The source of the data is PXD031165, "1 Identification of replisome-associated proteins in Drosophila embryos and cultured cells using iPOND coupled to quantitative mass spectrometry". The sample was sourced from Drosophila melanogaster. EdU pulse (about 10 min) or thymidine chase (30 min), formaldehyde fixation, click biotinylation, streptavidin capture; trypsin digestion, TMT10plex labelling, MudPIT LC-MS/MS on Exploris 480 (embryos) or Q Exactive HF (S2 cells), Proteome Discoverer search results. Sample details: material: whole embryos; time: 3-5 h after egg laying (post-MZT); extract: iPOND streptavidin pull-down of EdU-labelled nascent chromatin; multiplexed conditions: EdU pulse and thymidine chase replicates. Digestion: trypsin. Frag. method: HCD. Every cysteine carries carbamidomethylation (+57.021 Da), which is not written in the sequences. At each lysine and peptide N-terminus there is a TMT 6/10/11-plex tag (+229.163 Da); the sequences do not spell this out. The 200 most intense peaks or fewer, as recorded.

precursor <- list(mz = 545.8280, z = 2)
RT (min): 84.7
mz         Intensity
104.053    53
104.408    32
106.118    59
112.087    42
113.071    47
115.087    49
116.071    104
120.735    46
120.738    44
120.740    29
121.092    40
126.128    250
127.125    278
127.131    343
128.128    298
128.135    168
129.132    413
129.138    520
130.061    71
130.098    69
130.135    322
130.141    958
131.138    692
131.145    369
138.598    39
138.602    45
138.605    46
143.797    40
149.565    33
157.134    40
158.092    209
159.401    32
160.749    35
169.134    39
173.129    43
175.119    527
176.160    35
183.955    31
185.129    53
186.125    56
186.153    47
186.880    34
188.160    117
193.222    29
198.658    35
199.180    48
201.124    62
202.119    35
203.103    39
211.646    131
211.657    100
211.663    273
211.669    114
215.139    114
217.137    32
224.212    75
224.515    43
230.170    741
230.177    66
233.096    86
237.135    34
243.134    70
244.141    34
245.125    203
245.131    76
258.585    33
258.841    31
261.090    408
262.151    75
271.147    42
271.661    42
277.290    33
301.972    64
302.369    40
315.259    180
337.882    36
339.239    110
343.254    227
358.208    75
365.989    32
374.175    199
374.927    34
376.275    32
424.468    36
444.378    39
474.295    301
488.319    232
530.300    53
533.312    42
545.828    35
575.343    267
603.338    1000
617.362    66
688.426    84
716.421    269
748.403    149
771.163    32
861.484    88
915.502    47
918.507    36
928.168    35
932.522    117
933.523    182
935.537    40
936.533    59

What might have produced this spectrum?
LMEILSR [firm]

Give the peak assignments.
imm M = 104.053; imm R-NH3 = 112.087; tag reporter = 126.128; tag reporter = 127.125; tag reporter = 127.131; tag reporter = 128.128; tag reporter = 128.135; tag reporter = 129.132; tag reporter = 129.138; tag reporter = 130.135; tag reporter = 130.141; tag reporter = 131.138; tag reporter = 131.145; y1-NH3+ = 158.092; LS-CO internal = 173.129; y1+ = 175.119; LS internal = 201.124; EI-CO internal = 215.139; cleaved tag = 230.170; ME-CO internal = 233.096; EI internal = 243.134; y2-H2O+ = 244.141; y2-NH3+ = 245.125; ME internal = 261.090; y2+ = 262.151; a1+ = 315.259; b1+ = 343.254; y3-NH3+ = 358.208; MEI internal = 374.175; b2+ = 474.295; y4+ = 488.319; p++ = 545.828; a3+ = 575.343; b3+ = 603.338; y5+ = 617.362; a4+ = 688.426; b4+ = 716.421; y6+ = 748.403

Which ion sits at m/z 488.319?
That's y4+ at m/z 488.319, in other words the last 4 residues (ILSR), charge 1+.

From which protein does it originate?
Probable ATP-dependent RNA helicase DDX23 (Dmel\CG10333, Q9VJ74), residues 657 to 663 (other genes whose proteins hold it: 1).